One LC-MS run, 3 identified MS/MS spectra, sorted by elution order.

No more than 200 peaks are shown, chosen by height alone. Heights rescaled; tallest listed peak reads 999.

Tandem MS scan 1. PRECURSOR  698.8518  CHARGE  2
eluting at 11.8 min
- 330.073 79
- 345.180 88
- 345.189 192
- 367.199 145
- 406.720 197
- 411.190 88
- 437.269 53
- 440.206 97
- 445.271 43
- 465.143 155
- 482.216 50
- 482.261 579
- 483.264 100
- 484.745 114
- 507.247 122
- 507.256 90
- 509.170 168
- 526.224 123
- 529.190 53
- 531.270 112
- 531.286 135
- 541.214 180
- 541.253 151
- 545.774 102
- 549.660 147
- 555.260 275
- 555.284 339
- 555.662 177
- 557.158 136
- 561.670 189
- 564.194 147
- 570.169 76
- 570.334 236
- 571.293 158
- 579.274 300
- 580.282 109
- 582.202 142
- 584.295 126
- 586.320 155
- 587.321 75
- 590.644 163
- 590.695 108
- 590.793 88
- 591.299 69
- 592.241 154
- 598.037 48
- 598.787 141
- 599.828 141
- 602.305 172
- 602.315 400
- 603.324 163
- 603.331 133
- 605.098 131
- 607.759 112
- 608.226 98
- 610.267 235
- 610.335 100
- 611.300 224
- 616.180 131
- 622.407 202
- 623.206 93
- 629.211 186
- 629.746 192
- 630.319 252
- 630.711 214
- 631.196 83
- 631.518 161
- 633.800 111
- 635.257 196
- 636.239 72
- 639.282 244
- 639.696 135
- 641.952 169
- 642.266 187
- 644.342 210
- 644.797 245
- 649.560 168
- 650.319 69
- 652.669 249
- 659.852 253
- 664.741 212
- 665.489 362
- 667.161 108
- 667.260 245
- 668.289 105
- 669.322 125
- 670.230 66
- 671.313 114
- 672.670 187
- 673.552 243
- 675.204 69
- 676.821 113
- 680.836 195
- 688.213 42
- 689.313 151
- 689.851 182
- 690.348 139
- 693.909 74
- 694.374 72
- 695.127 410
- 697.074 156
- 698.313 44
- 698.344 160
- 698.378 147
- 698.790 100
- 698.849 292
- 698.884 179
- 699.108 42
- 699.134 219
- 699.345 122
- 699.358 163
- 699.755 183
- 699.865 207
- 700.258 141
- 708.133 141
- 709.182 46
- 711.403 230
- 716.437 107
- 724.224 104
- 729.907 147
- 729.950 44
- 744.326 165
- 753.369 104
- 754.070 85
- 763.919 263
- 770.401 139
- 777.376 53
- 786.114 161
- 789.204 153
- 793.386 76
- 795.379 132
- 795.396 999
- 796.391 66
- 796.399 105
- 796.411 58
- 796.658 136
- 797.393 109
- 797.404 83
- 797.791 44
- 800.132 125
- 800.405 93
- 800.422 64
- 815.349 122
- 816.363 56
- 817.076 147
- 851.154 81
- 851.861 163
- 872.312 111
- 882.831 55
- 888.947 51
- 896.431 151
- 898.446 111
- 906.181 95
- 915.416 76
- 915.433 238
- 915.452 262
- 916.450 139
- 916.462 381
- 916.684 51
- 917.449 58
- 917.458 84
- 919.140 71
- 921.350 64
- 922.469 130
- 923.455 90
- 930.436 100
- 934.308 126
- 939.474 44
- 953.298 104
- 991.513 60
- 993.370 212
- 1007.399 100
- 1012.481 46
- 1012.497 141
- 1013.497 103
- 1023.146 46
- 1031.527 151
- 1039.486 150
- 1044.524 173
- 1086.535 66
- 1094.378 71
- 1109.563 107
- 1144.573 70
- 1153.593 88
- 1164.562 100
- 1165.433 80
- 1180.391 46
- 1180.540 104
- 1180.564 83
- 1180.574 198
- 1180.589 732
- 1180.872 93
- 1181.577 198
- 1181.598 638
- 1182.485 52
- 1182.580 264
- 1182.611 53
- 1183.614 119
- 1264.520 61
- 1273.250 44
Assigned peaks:
mz,ion
795.396,y8
1180.589,b12
1181.598,b12 isotope
482.261,y5
602.315,b6
555.284,b11^2+
579.274,y6-18
698.849,prec^2+
630.319,b13-18^2+
915.433,b9
689.851,prec-18^2+
603.324,b6 isotope
367.199,y4-18
1012.497,b10
690.348,prec-18^2+ isotope
584.295,b6-18
531.270,b5
580.282,y6-18 isotope
1109.563,b11
796.399,y8 isotope
1013.497,b10 isotope
483.264,y5 isotope
345.180,int(TATA)
411.190,int(PTDP)
590.793,b12^2+
591.299,b12^2+ isotope
800.422,b8
777.376,y8-18
1182.611,b12 2nd isotope
Top hit: KETATAPTDPPAPT
Confidence in the match: 90%

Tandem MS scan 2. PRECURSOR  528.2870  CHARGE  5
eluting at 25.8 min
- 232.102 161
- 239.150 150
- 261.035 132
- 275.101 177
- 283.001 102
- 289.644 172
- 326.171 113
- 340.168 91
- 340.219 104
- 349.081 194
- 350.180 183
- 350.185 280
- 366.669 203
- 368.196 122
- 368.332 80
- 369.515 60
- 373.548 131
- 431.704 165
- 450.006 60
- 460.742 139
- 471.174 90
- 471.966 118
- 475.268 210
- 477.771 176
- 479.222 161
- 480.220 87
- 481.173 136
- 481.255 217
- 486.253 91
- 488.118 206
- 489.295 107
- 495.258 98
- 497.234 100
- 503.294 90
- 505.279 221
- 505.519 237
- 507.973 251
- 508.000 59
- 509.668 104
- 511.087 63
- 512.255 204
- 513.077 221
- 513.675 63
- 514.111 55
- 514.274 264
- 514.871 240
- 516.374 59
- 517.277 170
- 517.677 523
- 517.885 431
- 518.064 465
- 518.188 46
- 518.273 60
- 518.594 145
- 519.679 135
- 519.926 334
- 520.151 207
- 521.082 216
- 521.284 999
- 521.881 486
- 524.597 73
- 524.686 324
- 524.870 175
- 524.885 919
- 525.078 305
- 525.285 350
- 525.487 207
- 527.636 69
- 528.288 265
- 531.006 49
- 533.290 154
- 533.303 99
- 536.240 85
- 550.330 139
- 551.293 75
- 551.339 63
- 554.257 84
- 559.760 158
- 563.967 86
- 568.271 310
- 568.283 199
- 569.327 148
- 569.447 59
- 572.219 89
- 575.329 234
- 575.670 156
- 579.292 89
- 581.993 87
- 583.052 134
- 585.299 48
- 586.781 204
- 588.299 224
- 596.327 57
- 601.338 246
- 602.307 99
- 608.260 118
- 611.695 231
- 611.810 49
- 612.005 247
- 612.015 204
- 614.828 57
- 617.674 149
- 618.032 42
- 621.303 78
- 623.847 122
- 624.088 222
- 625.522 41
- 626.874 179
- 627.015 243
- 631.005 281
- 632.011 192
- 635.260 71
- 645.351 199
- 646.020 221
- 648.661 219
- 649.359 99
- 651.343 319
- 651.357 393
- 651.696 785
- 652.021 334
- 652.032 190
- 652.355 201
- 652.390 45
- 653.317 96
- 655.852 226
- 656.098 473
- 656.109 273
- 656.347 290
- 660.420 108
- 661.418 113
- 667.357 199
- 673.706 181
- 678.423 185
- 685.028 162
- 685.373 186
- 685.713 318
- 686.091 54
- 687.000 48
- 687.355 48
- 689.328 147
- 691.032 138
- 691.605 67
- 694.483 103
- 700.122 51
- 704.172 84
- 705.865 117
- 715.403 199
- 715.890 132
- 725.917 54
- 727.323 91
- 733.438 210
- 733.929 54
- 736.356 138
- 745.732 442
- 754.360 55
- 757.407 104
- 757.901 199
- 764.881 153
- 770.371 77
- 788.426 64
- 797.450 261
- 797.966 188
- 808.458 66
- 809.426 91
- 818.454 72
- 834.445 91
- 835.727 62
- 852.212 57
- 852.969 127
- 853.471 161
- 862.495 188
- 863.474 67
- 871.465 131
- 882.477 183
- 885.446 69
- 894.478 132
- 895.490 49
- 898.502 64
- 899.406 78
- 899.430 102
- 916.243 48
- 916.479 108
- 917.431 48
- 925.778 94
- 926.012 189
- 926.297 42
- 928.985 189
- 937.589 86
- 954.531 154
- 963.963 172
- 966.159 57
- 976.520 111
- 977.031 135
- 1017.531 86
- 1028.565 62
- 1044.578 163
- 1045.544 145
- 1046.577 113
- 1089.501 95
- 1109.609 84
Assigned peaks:
mz,ion
524.885,prec-17^5+
651.696,y15^3+ isotope
651.357,y15^3+
524.686,prec-18^5+
568.271,b5-17
797.450,y12^2+
481.255,b12^3+
733.438,y11^2+
586.781,b10^2+
652.032,y15^3+ 2nd isotope
926.012,y14^2+
678.423,y5
477.771,y7^2+
685.028,y16^3+
853.471,y13-17^2+ isotope
954.531,y7
617.674,y14^3+
550.330,y4
852.969,y13-17^2+
368.196,b3-17
976.520,y15^2+
489.295,y11^3+
497.234,b4-17
533.303,y4-17
899.406,b8-17
770.371,b7-17
585.299,b5
Top hit: QQKEATTEQQLRELFEKQKFK
Confidence in the match: 90%

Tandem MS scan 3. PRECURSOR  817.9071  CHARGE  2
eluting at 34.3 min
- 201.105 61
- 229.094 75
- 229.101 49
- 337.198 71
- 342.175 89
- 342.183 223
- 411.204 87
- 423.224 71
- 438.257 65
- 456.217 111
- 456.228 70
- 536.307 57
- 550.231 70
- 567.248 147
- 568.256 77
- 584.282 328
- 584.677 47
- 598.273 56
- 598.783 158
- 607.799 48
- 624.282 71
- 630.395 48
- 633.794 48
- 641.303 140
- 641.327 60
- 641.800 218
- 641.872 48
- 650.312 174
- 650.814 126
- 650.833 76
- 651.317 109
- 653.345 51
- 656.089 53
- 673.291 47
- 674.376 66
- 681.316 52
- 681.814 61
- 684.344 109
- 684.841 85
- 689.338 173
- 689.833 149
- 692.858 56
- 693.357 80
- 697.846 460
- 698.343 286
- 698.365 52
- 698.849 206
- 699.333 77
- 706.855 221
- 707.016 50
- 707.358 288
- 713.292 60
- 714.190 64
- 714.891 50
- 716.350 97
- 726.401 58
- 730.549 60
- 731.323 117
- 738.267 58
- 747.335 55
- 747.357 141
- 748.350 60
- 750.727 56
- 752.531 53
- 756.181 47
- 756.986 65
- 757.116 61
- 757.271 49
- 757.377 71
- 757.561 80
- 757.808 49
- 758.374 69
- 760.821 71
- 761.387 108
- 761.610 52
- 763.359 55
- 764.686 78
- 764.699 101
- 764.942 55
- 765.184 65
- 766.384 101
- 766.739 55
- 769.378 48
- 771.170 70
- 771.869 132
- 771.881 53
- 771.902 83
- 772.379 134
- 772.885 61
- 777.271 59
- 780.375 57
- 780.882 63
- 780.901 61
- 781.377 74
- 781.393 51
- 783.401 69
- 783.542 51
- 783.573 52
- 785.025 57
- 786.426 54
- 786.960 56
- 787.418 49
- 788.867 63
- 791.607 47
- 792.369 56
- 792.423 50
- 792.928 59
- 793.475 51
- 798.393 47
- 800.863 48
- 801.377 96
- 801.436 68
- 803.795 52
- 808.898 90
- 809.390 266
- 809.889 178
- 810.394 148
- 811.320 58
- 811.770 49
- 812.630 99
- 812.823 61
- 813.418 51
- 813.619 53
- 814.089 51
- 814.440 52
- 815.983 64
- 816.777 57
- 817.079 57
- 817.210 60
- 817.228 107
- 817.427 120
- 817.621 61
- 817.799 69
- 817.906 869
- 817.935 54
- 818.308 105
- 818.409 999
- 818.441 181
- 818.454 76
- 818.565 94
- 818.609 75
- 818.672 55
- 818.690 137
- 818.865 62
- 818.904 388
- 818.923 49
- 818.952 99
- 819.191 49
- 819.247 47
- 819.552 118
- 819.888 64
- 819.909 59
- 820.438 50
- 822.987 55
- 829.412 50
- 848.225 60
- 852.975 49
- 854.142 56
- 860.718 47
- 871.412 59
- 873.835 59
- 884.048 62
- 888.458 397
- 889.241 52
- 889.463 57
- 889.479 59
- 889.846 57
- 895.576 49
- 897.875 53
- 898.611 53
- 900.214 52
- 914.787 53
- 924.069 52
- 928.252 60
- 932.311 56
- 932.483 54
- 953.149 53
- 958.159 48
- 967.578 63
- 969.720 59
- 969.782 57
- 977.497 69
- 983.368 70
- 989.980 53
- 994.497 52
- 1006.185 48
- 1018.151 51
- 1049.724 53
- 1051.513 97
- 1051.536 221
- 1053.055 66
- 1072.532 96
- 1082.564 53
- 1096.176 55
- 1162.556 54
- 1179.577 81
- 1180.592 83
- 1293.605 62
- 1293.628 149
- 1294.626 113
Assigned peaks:
mz,ion
818.409,prec^2+ isotope
817.906,prec^2+
697.846,b12-18^2+
888.458,y8
584.282,b5
707.358,b12^2+ isotope
698.343,b12-18^2+ isotope
809.390,prec-17^2+
706.855,b12^2+
641.800,b11-17^2+
698.849,b12-18^2+ 2nd isotope
809.889,prec-17^2+ isotope
650.312,b11^2+
1293.628,y11
810.394,prec-17^2+ 2nd isotope
567.248,b5-17
641.303,b11-18^2+
771.869,b13-17^2+
650.814,b11^2+ isotope
1294.626,y11 isotope
456.217,b4
651.317,b11^2+ 2nd isotope
1051.513,y9
808.898,prec-18^2+
342.175,b3
1179.577,y10
568.256,b5-17 isotope
229.094,b2
781.377,b13^2+ 2nd isotope
423.224,y4
783.401,y7-18
801.436,y7
780.882,b13^2+ isotope
536.307,y5
780.375,b13^2+
889.463,y8 isotope
598.273,b10-17^2+
747.335,b6
1162.556,y10-17
Top hit: NNLNQYSQHISLFG
Confidence in the match: 99%

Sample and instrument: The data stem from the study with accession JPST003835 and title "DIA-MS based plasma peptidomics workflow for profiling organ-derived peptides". The sample material stems from Mus musculus. Sample details: material: liver; extract: endogenous peptide extract. The experiment did not involve protease digestion of the sample. Spectra from timsTOF HT.